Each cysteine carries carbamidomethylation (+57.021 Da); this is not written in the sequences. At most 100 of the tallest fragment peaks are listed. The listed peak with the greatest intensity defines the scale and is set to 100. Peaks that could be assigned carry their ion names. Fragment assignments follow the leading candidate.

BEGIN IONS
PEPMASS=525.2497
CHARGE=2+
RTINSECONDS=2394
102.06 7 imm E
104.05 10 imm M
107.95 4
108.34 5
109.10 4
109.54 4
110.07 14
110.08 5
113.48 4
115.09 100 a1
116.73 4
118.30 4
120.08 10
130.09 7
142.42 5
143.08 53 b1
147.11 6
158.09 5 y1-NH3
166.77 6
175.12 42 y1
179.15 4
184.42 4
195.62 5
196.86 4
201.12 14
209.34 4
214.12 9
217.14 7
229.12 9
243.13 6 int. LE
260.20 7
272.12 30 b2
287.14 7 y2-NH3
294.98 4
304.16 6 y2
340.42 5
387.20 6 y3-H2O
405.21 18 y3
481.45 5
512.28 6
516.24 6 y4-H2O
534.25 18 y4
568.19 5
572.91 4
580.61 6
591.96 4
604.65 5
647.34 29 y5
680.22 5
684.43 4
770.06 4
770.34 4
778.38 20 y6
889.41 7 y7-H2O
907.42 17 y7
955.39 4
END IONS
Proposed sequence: [Carbamyl]-VEMLETER (confident)
Modified residues: carbamylation on the N-terminus; Calculated mass: 1048.4859 Da; Error: -1.0 ppm; Taxon: Homo sapiens; Measured neutral mass: 1048.485 Da; Stretches of unproven order: none

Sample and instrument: Sample: Homo sapiens. Sample conditions: clinical group: histologically normal; time: adult; material: monocytes; extract: basic reversed-phase peptide fractionation; method: basic reversed-phase fractionation, LTQ Orbitrap Velos; fraction: 13. Proteolytic enzyme: trypsin. The spectra were recorded with HCD fragmentation.